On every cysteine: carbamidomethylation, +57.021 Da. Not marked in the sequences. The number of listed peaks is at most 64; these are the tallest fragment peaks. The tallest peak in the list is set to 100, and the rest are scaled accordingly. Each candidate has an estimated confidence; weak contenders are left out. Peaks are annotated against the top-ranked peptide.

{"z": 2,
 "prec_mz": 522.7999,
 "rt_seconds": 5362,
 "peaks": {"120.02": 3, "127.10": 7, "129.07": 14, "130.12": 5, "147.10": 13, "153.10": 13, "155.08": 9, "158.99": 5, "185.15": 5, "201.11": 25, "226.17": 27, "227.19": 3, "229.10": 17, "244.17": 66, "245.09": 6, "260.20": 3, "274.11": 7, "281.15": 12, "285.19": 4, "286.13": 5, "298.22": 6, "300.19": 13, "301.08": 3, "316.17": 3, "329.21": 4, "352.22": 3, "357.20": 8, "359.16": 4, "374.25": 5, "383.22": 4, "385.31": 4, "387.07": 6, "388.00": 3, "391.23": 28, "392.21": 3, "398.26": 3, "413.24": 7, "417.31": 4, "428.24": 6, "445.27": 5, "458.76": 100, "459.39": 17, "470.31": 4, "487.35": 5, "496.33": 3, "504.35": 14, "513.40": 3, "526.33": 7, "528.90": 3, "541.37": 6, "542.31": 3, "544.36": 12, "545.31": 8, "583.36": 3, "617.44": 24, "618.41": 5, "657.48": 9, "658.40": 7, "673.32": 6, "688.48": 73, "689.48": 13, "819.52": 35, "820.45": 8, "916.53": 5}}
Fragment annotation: y1 +K 147.10 | y2 +P 244.17 | y3 +F 391.23 | y4 +L 504.35 | y5 +L 617.44 | y6 +A 688.48 | y7 +M 819.52 | y8 +P 916.53 | y8^2+ 458.76 | b2 +AG 129.07 | b3 +P 226.17 | b4 +M 357.20 | b5 +A 428.24 | b6 +L 541.37 | y3-NH3 374.25 | a4 329.21 | F immonium 120.02 | y3 isotope 392.21 | y5 isotope 618.41 | y6 isotope 689.48 | y7 isotope 820.45
Matches:
1) AGPMALLFPK (prob. 99%)
PTMs: none; Molecular formula: C50H81N11O11S; Theoretical neutral mass: 1043.5838 Da; Explained intensity: 62%; Bond coverage: 8 of 9; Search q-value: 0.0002

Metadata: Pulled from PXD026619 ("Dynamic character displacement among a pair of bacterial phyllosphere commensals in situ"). The study's record names Rhizobium sp. Leaf68 and Sphingomonas sp. Leaf257. Enzyme used for proteolysis: trypsin. Acquired on Orbitrap Fusion with HCD. Fragment m/z values are accurate only to about 0.5.